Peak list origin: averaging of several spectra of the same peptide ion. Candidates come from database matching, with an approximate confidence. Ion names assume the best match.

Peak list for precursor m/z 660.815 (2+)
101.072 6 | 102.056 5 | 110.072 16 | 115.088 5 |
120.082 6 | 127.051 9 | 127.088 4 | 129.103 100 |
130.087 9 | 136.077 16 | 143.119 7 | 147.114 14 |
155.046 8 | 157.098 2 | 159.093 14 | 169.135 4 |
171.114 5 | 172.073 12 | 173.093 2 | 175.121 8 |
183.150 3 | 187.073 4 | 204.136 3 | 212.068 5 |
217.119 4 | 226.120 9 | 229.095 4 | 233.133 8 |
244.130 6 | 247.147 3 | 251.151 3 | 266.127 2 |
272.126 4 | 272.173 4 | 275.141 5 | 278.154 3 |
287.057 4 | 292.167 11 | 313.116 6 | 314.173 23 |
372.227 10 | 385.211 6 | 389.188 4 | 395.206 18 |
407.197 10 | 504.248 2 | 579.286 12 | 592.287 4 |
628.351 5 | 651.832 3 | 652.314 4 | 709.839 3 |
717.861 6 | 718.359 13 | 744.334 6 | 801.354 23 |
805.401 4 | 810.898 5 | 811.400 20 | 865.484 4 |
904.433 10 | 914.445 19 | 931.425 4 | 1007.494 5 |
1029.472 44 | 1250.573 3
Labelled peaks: Imm-F at 120.082, Imm-Y at 136.077, y1 at 175.121, b2-NH3 at 275.141, b2 at 292.167, b3-H2O at 389.188, y3 at 395.206, b3 at 407.197, y10(2+) at 579.286, prec-NH3(2+) at 652.314, y6 at 744.334, y7 at 801.354, b7 at 811.400, y8 at 914.445, y9 at 1029.472
Putative peptide: YKDLGSFDYGR (secure)
Modifications: none
Formula: C60H85N15O19
Calculated monoisotopic mass: 1319.6146 Da
Cleavages seen: 8 of 10
Species: Escherichia coli
Residues the ladder does not order: S6-F7, Y9-G10

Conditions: Derived from Escherichia coli. Which fragmentation method? HCD.